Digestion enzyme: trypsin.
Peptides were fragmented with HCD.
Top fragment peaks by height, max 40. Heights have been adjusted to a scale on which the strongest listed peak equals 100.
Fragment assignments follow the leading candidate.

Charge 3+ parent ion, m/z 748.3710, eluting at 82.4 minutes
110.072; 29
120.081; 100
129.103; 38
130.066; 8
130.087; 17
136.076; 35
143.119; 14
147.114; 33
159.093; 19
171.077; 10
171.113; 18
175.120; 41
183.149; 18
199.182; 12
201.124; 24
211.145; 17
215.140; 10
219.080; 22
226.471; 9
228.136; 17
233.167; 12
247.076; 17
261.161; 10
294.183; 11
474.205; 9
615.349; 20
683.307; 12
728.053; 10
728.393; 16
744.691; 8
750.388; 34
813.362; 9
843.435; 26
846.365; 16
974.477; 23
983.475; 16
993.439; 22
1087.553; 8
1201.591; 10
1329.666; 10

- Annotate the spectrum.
  m/z 175.120: y(1)
m/z 615.349: y(5)
m/z 843.435: y(7)
m/z 974.477: y(8)
m/z 1087.553: y(9)
m/z 1201.591: y(10)
m/z 1329.666: y(11)
m/z 247.076: b(2)
m/z 474.205: b(4)
m/z 219.080: a(2)

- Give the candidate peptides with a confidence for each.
  DMLNMPLVQNLMNNPETIR
Confidence: 0.99

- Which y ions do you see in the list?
  y1, y5, y7, y8, y9, y10 and y11.

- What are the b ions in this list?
  b2 and b4.